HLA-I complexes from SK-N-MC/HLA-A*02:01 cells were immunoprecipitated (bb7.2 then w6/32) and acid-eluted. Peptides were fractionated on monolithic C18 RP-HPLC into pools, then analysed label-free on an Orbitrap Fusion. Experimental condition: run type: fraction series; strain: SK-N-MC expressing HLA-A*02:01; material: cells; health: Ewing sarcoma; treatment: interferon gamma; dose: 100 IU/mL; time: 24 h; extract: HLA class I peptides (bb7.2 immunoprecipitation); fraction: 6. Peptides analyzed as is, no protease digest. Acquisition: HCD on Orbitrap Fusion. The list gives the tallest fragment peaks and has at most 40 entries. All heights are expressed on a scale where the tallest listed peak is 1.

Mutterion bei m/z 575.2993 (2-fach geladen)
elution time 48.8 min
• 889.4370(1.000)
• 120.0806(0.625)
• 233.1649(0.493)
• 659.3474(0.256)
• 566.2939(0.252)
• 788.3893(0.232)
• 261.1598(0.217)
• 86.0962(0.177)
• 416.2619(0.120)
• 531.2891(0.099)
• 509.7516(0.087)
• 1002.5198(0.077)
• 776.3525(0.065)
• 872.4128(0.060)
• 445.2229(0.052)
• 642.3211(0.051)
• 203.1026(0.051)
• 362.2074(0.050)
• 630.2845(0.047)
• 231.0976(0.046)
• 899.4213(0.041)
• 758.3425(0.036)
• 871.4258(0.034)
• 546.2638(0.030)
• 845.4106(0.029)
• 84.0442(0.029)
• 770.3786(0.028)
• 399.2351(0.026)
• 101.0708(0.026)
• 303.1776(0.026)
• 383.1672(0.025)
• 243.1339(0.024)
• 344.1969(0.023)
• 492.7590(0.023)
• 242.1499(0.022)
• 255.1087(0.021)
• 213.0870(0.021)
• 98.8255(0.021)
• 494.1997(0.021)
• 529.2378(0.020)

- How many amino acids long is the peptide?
  A total of 9 residues.

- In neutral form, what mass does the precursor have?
  The value is 1148.584 Da, the product of (m/z − 1.00728) and 2.

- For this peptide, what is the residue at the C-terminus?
  The residue is leucine or isoleucine (L/I).

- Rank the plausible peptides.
  FLTEQDRQL
Confidence: very high

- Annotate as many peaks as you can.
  [(416.2619, "y3"), (531.2891, "y4"), (659.3474, "y5"), (788.3893, "y6"), (889.4370, "y7"), (445.2229, "y7++"), (1002.5198, "y8"), (261.1598, "b2"), (362.2074, "b3"), (509.7516, "b8++"), (242.1499, "y2-H2O"), (243.1339, "y2-NH3"), (399.2351, "y3-NH3"), (642.3211, "y5-NH3"), (770.3786, "y6-H2O"), (871.4258, "y7-H2O"), (492.7590, "y8-H2O++"), (344.1969, "b3-H2O"), (233.1649, "a2"), (566.2939, "parent-H2O++"), (203.1026, "internal TE-CO"), (213.0870, "internal TE-H2O"), (231.0976, "internal TE"), (529.2378, "internal EQDR"), (84.0442, "imm. E-H2O"), (86.0962, "imm. L/I"), (101.0708, "imm. Q"), (120.0806, "imm. F")]

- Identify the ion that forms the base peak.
  m/z 889.4370: y7, the last 7 residues (TEQDRQL), charge 1+.

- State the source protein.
  SCL-interrupting locus protein (STIL, Q15468), residues 725 to 733.

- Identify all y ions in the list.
  y3, y4, y5, y6, y7 and y8.

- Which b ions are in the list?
  b2, b3 and b8.